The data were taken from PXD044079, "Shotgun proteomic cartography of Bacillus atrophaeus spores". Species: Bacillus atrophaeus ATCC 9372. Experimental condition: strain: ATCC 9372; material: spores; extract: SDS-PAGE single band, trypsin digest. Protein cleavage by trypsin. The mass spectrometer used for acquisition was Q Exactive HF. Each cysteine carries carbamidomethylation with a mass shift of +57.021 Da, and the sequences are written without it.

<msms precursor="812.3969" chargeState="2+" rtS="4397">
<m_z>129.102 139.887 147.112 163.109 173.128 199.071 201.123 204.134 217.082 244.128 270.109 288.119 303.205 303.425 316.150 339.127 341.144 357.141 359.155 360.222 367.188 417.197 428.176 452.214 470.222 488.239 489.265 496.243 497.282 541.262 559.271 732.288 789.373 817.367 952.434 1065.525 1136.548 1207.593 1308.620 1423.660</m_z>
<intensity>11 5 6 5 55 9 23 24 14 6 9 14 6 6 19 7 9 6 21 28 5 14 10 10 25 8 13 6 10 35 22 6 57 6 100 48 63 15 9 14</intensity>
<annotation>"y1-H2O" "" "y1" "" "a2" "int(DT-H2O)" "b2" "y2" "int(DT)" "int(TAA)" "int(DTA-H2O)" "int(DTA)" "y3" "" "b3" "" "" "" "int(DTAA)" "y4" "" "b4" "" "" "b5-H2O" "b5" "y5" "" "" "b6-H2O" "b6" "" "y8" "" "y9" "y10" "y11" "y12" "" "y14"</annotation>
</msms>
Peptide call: SIDTAAIYGNEEGVGK
Confidence: very high
Formula: C69H110N18O27
Calculated monoisotopic mass: 1622.7788 Da
Explained intensity: 87%
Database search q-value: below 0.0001
Order not shown by the fragments: S1-I2, G9-E11